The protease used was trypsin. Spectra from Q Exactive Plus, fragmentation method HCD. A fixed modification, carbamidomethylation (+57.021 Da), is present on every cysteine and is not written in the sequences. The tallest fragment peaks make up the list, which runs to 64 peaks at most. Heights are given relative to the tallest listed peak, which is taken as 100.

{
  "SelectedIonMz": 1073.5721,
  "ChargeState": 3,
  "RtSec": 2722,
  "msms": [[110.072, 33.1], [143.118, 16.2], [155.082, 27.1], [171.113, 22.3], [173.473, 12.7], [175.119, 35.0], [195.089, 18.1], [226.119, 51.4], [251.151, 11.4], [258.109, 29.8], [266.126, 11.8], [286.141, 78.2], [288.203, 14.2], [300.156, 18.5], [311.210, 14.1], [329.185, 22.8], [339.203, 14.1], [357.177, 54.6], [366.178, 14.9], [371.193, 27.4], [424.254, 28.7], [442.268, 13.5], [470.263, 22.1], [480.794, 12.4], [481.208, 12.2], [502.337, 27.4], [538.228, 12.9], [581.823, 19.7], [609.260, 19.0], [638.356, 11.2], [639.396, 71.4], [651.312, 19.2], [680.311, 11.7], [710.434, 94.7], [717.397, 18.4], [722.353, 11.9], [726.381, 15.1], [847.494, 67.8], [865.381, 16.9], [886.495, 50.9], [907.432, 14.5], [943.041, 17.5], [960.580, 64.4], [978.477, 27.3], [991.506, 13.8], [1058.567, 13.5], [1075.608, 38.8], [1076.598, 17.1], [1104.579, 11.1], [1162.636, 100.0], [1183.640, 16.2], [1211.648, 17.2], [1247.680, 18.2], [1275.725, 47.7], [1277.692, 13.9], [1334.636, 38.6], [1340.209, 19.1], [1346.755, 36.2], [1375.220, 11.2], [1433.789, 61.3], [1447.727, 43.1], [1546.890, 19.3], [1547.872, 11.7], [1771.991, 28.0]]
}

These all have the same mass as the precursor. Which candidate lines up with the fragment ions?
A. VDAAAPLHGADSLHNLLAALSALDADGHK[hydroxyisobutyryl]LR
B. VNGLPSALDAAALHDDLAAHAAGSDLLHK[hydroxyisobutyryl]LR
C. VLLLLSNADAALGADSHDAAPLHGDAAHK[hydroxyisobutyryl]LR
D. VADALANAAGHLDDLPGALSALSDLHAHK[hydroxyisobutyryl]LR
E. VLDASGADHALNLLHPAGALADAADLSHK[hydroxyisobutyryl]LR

Option D, VADALANAAGHLDDLPGALSALSDLHAHK[hydroxyisobutyryl]LR.

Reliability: 90%
Assigned peaks: imm H 110.072; a2 143.118; PG internal 155.082; b2 171.113; y1 175.119; GH internal 195.089; PGA internal 226.119; HL internal 251.151; ADA internal 258.109; AGH internal 266.126; b3 286.141; y2 288.203; DAL internal 300.156; a4 329.185; LPGA internal 339.203; b4 357.177; HLD internal 366.178; ADAL internal 371.193; y6 2+ 424.254; a5 442.268; b5 470.263; y7 2+ 480.794; HLDD internal 481.208; y3 502.337; y9 2+ 581.823; y10 2+ 638.356; y4 639.396; y5 710.434; y12 2+ 717.397; b8 726.381; y6 847.494; y16 2+ 886.495; y17 2+ 943.041; y7 960.580; b11 991.506; y8-NH3 1058.567; y8 1075.608; b12 1104.579; y9 1162.636; y22 2+ 1211.648; y10 1275.725; b14 1334.636; y11 1346.755; y26 2+ 1375.220; y12 1433.789; b15 1447.727; y13 1546.890; y16 1771.991